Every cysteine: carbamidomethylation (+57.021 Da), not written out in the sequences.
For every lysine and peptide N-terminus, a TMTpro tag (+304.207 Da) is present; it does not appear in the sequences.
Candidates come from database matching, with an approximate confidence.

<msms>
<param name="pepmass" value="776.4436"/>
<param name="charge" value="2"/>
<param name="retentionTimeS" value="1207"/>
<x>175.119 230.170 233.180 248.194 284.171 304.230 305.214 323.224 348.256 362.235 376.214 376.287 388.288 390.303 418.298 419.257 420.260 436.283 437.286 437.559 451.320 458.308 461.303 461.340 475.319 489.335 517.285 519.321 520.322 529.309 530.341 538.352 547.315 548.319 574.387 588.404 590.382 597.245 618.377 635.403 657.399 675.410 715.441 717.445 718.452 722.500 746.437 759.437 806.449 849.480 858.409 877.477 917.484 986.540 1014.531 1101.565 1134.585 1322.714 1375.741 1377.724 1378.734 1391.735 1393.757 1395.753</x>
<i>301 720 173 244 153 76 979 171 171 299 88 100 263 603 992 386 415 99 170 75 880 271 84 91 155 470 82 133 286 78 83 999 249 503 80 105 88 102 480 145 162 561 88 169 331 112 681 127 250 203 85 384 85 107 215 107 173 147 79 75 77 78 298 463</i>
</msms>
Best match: IAEQMHSK
Chance of being right: 0.99
PTMs: only the fixed ones
Calculated mass: 1550.8736 Da
Precursor error: -0.6 ppm
Intensity explained: 50%
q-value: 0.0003
Source protein: ATP-dependent 6-phosphofructokinase, platelet type (Pfkp, P47860)
Position in protein: 491-498
Organism: Rattus norvegicus
Observed mass: 1550.873 Da
Marked peaks:
305.214 intact tag
390.303 a1
418.298 b1
451.320 y1
461.340 a2
489.335 b2
538.352 y2
590.382 a3
618.377 b3
657.399 y3-H2O
675.410 y3
746.437 b4
806.449 y4
849.480 a5
877.477 b5
917.484 y5-NH3
986.540 a6
1014.531 b6
1101.565 b7
1134.585 y7

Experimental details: Species of origin: Rattus norvegicus. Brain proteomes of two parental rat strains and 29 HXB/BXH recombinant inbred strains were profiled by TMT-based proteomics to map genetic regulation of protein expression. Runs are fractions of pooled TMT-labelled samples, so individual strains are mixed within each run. Conditions of this sample: material: whole brain. Enzyme used for proteolysis: trypsin. Spectra were recorded on Orbitrap Fusion using HCD fragmentation.